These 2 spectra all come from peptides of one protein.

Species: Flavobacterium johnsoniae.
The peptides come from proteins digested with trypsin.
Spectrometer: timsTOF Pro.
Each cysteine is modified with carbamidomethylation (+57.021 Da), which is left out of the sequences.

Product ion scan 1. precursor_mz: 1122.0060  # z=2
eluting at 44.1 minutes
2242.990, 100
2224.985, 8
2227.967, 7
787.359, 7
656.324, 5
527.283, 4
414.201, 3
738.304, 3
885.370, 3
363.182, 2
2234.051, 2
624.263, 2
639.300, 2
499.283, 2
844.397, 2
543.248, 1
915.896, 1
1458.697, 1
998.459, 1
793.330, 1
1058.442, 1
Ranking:
* INADIEMGGTDQLFNCTMGR (prob. 99%)
Explained peaks:
- y3, 363.182
- b4, 414.201
- b5, 527.283
- y5, 624.263
- b6-NH3, 639.300
- b6, 656.324
- y6, 738.304
- b7, 787.359
- b8, 844.397
- y7, 885.370
- y8, 998.459
- precursor, 2242.990

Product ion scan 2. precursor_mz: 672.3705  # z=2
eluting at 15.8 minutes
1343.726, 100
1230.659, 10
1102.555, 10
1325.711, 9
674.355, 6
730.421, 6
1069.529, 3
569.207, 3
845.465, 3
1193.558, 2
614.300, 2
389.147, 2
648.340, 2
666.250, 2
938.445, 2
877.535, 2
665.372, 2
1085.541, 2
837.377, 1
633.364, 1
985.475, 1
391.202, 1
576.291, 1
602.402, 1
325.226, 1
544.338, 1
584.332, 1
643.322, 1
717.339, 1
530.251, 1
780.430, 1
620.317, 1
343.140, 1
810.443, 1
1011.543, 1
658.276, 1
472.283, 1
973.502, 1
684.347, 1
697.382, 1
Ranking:
* LKEENPMNIKK (prob. 99%)
Explained peaks:
- b5, 614.300
- y5, 633.364
- y6, 730.421
- b8-H2O, 938.445
- y8, 973.502
- b9, 1069.529
- y9-NH3, 1085.541
- y9, 1102.555
- y10, 1230.659
- precursor, 1343.726

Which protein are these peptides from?
Tyrosine--tRNA ligase (SAMN05444388_104199, A0A1M5MKE5).

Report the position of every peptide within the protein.
INADIEMGGTDQLFNCTMGR (180-199), LKEENPMNIKK (278-288).

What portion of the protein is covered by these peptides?
31 of 400 residues; coverage 8%.